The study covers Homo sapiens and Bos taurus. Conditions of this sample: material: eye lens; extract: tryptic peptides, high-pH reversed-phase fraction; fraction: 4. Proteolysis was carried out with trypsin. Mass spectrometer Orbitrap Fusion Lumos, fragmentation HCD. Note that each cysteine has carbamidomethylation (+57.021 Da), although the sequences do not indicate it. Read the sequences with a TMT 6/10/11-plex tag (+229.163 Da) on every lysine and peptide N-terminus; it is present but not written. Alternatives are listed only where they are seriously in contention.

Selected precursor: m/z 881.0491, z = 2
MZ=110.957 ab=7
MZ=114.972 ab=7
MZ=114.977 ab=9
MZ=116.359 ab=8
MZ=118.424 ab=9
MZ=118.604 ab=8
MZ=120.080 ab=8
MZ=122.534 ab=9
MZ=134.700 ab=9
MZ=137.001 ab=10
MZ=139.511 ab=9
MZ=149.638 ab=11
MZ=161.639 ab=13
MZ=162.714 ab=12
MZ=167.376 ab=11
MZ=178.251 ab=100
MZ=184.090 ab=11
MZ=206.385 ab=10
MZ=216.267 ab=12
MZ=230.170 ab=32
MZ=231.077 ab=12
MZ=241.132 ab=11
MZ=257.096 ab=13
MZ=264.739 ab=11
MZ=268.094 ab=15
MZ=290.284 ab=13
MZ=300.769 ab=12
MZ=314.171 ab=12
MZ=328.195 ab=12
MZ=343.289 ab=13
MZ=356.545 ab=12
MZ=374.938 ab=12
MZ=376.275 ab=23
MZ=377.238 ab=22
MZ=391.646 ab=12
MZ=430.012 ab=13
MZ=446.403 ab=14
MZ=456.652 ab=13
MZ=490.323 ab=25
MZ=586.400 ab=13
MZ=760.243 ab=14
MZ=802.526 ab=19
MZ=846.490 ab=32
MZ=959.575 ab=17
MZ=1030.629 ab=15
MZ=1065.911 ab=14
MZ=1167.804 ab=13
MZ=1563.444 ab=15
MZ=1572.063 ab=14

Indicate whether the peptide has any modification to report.
No modifications to list.

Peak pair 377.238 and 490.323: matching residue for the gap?
The spacing comes out at 113.085. That corresponds to leucine or isoleucine (L/I), residue mass 113.084.

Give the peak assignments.
- b5, 846.490
- whole tag, 230.170
- b2, 490.323
- y1, 376.275
- b1, 377.238
- y5, 802.526
- b6, 959.575
- int(IAE), 314.171
- immonium F, 120.080

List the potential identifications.
FLLQDIAELIK
P(correct): 99%
Next best: none

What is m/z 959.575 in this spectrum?
m/z 959.575 is b6: the first 6 residues (FLLQDI), charge 1+.

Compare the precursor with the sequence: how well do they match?
With a calculated m/z of 881.0500, the error comes to -1.0 ppm.